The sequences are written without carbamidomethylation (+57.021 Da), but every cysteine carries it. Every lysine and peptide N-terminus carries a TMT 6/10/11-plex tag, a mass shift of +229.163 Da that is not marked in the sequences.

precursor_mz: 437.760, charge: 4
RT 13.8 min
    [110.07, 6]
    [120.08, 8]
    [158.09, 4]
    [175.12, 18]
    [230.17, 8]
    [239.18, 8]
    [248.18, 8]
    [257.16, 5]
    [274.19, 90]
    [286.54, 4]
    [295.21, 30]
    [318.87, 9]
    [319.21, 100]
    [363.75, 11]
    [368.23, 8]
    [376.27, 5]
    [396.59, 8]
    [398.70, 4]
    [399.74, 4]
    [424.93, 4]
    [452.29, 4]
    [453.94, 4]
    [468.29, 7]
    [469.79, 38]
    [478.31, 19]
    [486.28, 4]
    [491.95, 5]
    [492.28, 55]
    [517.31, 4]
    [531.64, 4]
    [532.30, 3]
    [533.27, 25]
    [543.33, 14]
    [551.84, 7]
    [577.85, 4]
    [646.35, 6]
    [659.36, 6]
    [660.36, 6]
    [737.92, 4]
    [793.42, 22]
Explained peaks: 120.08: imm F, 158.09: y(1)-NH3, 175.12: y(1), 230.17: whole tag, 257.16: y(2)-NH3, 274.19: y(2), 319.21: b(4)^3+, 363.75: b(2)-NH3^2+, 368.23: b(5)^3+, 424.93: b(7)^3+, 453.94: b(8)^3+, 469.79: b(4)-NH3^2+, 478.31: b(4)^2+, 492.28: b(9)^3+, 533.27: y(5), 543.33: b(5)-NH3^2+, 551.84: b(5)^2+, 646.35: y(6), 737.92: b(9)^2+, 793.42: y(7)
Candidate: RKPDFIGSDVR, 0.99
Mods: only the fixed ones; Elemental formula: C72[13C]8H132N20[15N]2O21; Monoisotopic mass: 1747.0146 Da; Intensity explained: 77%; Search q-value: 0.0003; Organism: Chaetomium thermophilum; Observed mass: 1747.011 Da

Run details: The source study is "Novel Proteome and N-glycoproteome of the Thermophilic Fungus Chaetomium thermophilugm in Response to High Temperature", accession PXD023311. The sample was prepared from Thermochaetoides thermophila. Recorded for this sample: strain: CGMCC 3.17990; material: mycelium; medium: CCM medium; time: 3 days growth; temperature: 30, 50 and 55 °C mixed in one TMT set; fraction: 18. Digested with trypsin. Peptides were fragmented with HCD and the spectra were recorded on Q Exactive Plus.